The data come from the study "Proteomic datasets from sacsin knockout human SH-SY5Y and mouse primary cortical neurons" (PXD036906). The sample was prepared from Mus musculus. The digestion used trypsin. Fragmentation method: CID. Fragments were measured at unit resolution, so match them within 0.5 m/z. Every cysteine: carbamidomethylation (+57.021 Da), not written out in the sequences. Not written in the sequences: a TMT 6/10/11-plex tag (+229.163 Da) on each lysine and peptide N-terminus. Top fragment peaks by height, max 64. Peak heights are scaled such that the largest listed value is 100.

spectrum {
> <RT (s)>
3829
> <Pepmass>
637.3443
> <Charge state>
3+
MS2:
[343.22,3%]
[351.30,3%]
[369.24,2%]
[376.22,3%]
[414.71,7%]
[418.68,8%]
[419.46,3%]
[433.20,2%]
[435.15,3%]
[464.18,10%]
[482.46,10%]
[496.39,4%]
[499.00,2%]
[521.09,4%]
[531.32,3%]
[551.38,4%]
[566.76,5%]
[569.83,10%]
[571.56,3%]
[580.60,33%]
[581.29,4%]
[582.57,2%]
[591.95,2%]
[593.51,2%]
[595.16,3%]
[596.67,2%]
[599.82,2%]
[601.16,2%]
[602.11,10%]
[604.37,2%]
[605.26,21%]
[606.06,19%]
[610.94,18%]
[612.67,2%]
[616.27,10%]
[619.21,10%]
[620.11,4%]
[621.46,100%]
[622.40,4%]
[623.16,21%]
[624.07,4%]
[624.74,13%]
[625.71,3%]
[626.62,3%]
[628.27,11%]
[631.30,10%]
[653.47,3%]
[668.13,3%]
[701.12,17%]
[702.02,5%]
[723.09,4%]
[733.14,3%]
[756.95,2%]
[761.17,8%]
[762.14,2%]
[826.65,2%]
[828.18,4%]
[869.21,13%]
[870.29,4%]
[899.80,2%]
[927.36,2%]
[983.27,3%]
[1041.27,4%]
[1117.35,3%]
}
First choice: LPPMCVNPAPGGTITR
Certainty: 0.90
Mods: only the fixed ones
Elemental formula: C80[13C]4H141N22[15N]O23S2
Precursor error: -0.3 ppm
Bond coverage: 7 of 15
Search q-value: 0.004
Precursor neutral mass: 1909.011 Da
Peak assignments: y9(2+) = 435.15, b6(2+) = 464.18, b8(2+) = 569.83, b9(2+) = 605.26, y12(2+) = 621.46, prec-H2O(3+) = 631.30, b4 = 668.13, y7 = 701.12, y7 13C = 702.02, b13(2+) = 761.17, b5 = 828.18, y9 = 869.21, y9 13C = 870.29, b6 = 927.36, y10 = 983.27, b7 = 1041.27